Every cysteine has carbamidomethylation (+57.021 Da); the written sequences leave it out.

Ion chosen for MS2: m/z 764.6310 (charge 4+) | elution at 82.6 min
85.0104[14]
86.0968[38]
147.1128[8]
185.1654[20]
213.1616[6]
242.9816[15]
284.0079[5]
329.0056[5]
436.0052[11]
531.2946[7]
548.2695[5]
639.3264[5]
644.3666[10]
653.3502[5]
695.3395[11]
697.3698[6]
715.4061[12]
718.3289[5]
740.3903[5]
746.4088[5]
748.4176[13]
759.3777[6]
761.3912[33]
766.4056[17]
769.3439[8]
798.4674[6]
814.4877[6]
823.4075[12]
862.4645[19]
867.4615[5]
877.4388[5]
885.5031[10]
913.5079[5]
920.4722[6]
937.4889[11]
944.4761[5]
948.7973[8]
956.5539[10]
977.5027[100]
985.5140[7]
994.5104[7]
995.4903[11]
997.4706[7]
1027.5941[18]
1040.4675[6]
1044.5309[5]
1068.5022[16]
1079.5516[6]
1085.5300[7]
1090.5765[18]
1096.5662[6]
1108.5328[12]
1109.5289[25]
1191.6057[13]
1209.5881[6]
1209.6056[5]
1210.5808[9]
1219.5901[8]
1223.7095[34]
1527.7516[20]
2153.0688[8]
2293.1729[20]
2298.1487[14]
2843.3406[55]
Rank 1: VLNEGGDFNHGFTYSGHPVAAAVALENIR
Estimated probability: 90%
Error: +0.0 ppm
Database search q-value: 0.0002
Observed mass: 3054.495 Da
Stretches of unproven order: V1-L2, N3-G11, F12-H17, P18-V19, E26-R29
Matched peaks:
85.0104[14] [unknown]
86.0968[38] [Imm-L/I]
147.1128[8] [unknown]
185.1654[20] [a2+]
213.1616[6] [b2+]
242.9816[15] [unknown]
284.0079[5] [unknown]
329.0056[5] [unknown]
436.0052[11] [unknown]
531.2946[7] [y4+]
548.2695[5] [unknown]
639.3264[5] [y18+++]
644.3666[10] [y5+]
653.3502[5] [unknown]
695.3395[11] [unknown]
697.3698[6] [unknown]
715.4061[12] [y6+]
718.3289[5] [unknown]
740.3903[5] [unknown]
746.4088[5] [unknown]
748.4176[13] [unknown]
759.3777[6] [unknown]
761.3912[33] [unknown]
766.4056[17] [unknown]
769.3439[8] [unknown]
798.4674[6] [unknown]
814.4877[6] [y7+]
823.4075[12] [unknown]
862.4645[19] [unknown]
867.4615[5] [unknown]
877.4388[5] [unknown]
885.5031[10] [y8+]
913.5079[5] [unknown]
920.4722[6] [unknown]
937.4889[11] [unknown]
944.4761[5] [unknown]
948.7973[8] [unknown]
956.5539[10] [y9+]
977.5027[100] [unknown]
985.5140[7] [unknown]
994.5104[7] [unknown]
995.4903[11] [unknown]
997.4706[7] [unknown]
1027.5941[18] [y10+]
1040.4675[6] [unknown]
1044.5309[5] [unknown]
1068.5022[16] [unknown]
1079.5516[6] [unknown]
1085.5300[7] [unknown]
1090.5765[18] [unknown]
1096.5662[6] [unknown]
1108.5328[12] [unknown]
1109.5289[25] [unknown]
1191.6057[13] [unknown]
1209.5881[6] [unknown]
1209.6056[5] [unknown]
1210.5808[9] [unknown]
1219.5901[8] [unknown]
1223.7095[34] [y12+]
1527.7516[20] [unknown]
2153.0688[8] [unknown]
2293.1729[20] [unknown]
2298.1487[14] [unknown]
2843.3406[55] [y27+]

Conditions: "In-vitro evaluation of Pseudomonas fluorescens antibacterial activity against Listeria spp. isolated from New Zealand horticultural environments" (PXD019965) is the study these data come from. The sample was sourced from Pseudomonas fluorescens. Recorded for this sample: material: cells; medium: BHI broth; time: 24 h growth; extract: whole-cell lysate, tryptic digest. Enzymatic digestion was performed using trypsin. Recorded on TripleTOF 6600.